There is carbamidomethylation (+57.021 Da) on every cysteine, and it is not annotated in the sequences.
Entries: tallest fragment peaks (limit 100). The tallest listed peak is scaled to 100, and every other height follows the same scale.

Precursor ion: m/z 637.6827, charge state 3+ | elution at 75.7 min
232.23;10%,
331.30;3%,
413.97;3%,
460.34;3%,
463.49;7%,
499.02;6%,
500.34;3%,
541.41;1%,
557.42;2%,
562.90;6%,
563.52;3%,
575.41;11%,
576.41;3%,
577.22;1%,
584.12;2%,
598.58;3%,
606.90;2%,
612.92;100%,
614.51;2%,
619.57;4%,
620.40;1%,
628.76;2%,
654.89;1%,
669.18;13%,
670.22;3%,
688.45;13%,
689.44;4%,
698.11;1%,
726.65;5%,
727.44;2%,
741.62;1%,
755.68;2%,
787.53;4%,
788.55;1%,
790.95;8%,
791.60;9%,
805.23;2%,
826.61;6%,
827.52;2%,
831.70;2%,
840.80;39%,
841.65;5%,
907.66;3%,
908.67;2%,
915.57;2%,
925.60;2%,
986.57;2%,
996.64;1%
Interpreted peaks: 232.23 is y2; 331.30 is y3; 413.97 is b8 2+; 460.34 is y4; 463.49 is b9 2+; 499.02 is b10 2+; 562.90 is b11 2+; 575.41 is y5; 576.41 is y5 isotope; 669.18 is b13 2+; 688.45 is y6; 689.44 is y6 isotope; 787.53 is y7; 788.55 is y7 isotope; 790.95 is b15 2+; 826.61 is b8; 827.52 is b8 isotope; 840.80 is b16 2+; 907.66 is b9-H2O; 908.67 is b9-H2O isotope; 915.57 is y8; 925.60 is b9; 986.57 is y9; 996.64 is b10
Rank 1: RDVAVADVVAQVLDEVRG (prob. 99%)
Calculated mass: 1910.0221 Da
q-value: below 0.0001
Protein match: Proline--tRNA ligase (proS, U1F940)
Protein positions: 568-585

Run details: Sampled organism(s): Cutibacterium granulosum DSM 20700. The peptides result from digestion with trypsin. These are CID spectra acquired on Orbitrap Fusion Lumos. Fragments were measured at unit resolution, so match them within 0.5 m/z.